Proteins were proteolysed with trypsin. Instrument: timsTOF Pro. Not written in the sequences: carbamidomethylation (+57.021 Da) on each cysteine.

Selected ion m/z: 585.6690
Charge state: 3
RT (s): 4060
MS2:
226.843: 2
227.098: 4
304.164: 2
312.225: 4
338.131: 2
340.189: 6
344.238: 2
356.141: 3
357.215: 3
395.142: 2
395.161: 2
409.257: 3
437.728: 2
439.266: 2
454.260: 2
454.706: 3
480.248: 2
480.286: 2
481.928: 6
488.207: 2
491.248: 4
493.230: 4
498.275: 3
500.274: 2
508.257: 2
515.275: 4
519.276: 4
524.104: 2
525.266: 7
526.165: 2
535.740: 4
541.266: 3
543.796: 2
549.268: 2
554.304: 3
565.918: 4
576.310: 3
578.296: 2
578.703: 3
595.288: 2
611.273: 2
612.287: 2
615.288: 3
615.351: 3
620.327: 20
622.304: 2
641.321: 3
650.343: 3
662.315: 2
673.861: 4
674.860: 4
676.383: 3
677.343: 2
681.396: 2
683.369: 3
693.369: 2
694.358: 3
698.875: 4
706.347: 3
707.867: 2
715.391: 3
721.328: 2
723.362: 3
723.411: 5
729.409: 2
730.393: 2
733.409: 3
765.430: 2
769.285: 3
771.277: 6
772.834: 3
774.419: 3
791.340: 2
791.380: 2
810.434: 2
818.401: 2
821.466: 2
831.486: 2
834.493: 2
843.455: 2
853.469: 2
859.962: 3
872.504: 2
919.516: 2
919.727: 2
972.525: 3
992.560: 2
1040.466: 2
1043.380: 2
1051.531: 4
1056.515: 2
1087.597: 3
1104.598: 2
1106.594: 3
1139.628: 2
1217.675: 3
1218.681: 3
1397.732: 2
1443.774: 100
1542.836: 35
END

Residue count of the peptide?
Peptide length = 16 residues.

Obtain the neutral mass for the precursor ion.
(m/z − 1.00728) × 3 = 1753.985 Da.

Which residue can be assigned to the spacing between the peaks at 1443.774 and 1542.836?
It works out to 99.062, which fits valine (V) (residue mass 99.068).

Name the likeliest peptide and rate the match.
{"LVVPEINASVLTKEDK": 0.99}

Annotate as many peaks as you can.
312.225 is b3, 340.189 is int(PEI), 481.928 is y13^3, 519.276 is y4, 525.266 is int(PEINA), 543.796 is y10-H2O^2, 620.327 is y5, 673.861 is y12^2, 715.391 is y6-H2O, 733.409 is y6, 821.466 is y15^2, 919.516 is y8, 972.525 is y9-H2O, 1104.598 is y10, 1217.675 is y11, 1218.681 is y11 13C, 1443.774 is y13, 1542.836 is y14